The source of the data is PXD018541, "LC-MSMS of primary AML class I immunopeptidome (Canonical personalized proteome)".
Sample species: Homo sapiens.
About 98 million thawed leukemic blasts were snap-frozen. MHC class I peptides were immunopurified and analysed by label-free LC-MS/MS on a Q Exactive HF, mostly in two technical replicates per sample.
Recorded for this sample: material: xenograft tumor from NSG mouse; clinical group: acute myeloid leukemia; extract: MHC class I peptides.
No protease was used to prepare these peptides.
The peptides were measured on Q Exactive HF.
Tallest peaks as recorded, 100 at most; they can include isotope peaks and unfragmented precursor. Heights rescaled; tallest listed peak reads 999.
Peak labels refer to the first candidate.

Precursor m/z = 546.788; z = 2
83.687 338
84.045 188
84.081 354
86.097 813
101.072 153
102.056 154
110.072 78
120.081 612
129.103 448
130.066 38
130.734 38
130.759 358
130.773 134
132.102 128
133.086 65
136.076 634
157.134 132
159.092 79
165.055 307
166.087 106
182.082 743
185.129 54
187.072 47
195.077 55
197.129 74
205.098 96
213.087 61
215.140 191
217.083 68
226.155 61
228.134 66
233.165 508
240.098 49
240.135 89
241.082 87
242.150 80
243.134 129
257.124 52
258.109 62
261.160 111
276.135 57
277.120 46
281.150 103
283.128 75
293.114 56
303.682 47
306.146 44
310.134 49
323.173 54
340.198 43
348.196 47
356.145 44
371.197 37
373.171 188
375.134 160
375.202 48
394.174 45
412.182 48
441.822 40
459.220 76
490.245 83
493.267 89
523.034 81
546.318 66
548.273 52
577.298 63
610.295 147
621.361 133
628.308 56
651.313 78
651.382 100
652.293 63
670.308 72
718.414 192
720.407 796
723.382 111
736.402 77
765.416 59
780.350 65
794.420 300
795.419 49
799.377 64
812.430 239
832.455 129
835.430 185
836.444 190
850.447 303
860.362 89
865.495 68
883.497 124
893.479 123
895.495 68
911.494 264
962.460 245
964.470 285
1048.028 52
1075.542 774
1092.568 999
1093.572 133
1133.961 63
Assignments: 182.082 y1, 281.150 y2, 736.402 y6, 850.447 y7, 243.134 b2, 628.308 b5, 371.197 b6++, 812.430 b7, 911.494 b8, 610.295 b5-H2O, 306.146 b5-NH3++, 723.382 b6-H2O, 794.420 b7-H2O, 893.479 b8-H2O, 102.056 a1, 215.140 a2, 883.497 a8, 1092.568 precursor, 84.045 imm(E-H2O), 86.097 imm(L/I), 136.076 imm(Y), 795.419 b7-H2O M+1, 1093.572 precursor M+1
Top hit: ELNDRLAVY (prob. 99%)
Modified residues: none | Molecular formula: C48H77N13O16 | Theoretical neutral mass: 1091.5611 Da | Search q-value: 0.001 | Neutral mass: 1091.561 Da | Order not fixed by the main ion series: E1-L2, D4-R5